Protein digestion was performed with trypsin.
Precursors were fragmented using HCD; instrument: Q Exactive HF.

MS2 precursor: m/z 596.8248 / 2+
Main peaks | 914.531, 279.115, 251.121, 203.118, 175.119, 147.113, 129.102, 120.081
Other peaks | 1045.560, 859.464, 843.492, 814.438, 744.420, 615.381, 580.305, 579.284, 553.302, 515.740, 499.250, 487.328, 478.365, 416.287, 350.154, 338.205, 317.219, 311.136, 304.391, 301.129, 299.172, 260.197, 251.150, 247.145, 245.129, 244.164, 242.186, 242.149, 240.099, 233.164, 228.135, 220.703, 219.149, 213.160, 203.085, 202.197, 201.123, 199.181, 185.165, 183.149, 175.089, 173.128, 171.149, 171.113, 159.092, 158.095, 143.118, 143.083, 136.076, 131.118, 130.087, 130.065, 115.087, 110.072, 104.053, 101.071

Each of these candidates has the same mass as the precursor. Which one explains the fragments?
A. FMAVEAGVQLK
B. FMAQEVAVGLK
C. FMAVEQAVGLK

The answer is C.

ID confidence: very strong
Peaks accounted for:
  147.113 y1
  260.197 y2
  317.219 y3
  416.287 y4
  487.328 y5
  244.164 y5^2
  615.381 y6
  744.420 y7
  843.492 y8
  914.531 y9
  1045.560 y10
  279.115 b2
  350.154 b3
  129.102 y1-18
  130.087 y1-17
  242.186 y2-18
  251.121 a2
  143.118 AV-28 internal
  171.113 AV internal
  175.089 MA-28 internal
  203.085 MA internal
  228.135 AVG internal
  299.172 QAV internal
  101.071 imm(Q)
  104.053 imm(M)
  120.081 imm(F)